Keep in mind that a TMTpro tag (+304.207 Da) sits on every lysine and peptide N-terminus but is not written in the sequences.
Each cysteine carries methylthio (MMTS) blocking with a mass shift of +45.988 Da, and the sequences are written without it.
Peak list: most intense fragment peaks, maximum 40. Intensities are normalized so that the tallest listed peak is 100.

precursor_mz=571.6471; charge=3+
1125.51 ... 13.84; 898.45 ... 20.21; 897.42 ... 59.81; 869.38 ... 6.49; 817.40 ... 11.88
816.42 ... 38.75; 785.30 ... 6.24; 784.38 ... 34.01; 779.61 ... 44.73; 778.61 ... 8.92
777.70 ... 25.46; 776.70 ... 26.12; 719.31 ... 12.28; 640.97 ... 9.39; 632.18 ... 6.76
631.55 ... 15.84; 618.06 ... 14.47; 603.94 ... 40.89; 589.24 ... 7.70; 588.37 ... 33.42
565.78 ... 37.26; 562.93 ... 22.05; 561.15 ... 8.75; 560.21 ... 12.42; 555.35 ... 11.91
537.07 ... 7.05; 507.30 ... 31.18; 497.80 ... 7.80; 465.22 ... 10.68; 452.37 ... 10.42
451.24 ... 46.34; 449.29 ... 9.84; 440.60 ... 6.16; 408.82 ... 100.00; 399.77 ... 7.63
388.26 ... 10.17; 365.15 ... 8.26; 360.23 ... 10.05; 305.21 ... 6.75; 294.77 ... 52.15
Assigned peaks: 451.24 = y1; 588.37 = y2; 294.77 = y2^2; 719.31 = y3; 360.23 = y3^2; 816.42 = y4; 408.82 = y4^2; 465.22 = y5^2; 603.94 = y7^2; 507.30 = b2; 784.38 = b4; 897.42 = b5; 449.29 = b5^2; 497.80 = b6^2; 1125.51 = b7; 632.18 = b8^2; 399.77 = y4-H2O^2; 869.38 = a5; 565.78 = parent-H2O^3; 452.37 = y1 13C; 589.24 = y2 13C; 785.30 = b4 13C; 817.40 = y4 13C; 898.45 = b5 13C
Interpretation: SN(+0.98)YNLPMHK
Chance of being right: 0.95
PTMs: deamidation on N2
Elemental formula: C64[13C]14H123N15[15N]4O21S
Calculated monoisotopic mass: 1711.9213 Da
Mass error: -1.1 ppm
Share of listed intensity explained: 72%
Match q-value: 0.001

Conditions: The specimen is from Homo sapiens. Streptavidin pull-down of biotinylated proteins, on-bead LysC/trypsin digestion, TMTpro 16-plex labelling, high-pH reversed-phase fractionation into 5 fractions; nanoLC C18 on Orbitrap Fusion Lumos, SPS-MS3 reporter quantitation. Recorded for this sample: strain: neuroblastoma cell line expressing inducible ALK-BirA*; material: cells; extract: streptavidin pull-down of biotinylated proteins. Enzyme: trypsin. Fragmentation was carried out by CID, with Orbitrap Fusion Lumos as the instrument. The fragment scans are low resolution (about ±0.5 m/z).